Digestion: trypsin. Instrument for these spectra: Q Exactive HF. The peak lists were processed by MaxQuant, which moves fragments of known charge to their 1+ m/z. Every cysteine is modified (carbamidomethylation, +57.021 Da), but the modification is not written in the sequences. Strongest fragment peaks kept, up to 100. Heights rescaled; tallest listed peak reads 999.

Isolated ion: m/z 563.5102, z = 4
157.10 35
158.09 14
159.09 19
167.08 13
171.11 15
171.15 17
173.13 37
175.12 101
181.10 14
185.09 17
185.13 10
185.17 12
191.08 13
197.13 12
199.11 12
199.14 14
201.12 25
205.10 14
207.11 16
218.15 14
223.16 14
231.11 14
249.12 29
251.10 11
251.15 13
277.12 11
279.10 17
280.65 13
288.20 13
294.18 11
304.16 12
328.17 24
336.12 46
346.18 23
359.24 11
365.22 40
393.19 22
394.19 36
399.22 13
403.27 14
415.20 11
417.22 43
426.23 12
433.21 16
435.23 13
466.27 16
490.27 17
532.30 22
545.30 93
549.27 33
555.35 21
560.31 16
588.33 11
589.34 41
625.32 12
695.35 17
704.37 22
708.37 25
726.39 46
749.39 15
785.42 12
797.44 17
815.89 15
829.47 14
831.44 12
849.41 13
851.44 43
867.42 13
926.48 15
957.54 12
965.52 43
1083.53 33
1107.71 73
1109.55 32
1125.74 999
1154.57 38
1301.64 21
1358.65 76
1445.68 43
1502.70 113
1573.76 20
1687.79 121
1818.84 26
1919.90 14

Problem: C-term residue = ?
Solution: Arginine, symbol R.

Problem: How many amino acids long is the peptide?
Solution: 21 amino acid residues.

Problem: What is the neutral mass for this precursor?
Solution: 2250.012 Da, which is the difference m/z − 1.00728 multiplied by 4.

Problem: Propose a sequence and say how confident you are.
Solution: PSFTMGGAGSGFAHDEEELRR - 99%

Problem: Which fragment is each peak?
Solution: 175.12 y1 | 831.44 y6 | 1083.53 y8 | 1154.57 y9 | 1301.64 y10 | 1358.65 y11 | 1445.68 y12 | 1502.70 y13 | 1573.76 y14 | 815.89 y15^2+ | 1687.79 y16 | 1818.84 y17 | 1919.90 y18 | 185.09 b2 | 433.21 b4 | 158.09 y1-NH3 | 555.35 y4-H2O | 167.08 b2-H2O | 415.20 b4-H2O | 157.10 a2 | 304.16 a3

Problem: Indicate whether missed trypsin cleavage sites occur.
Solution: Missed sites: 1, after R20.

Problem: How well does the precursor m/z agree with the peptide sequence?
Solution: By calculation the m/z is 563.5104, which means an error of -0.3 ppm.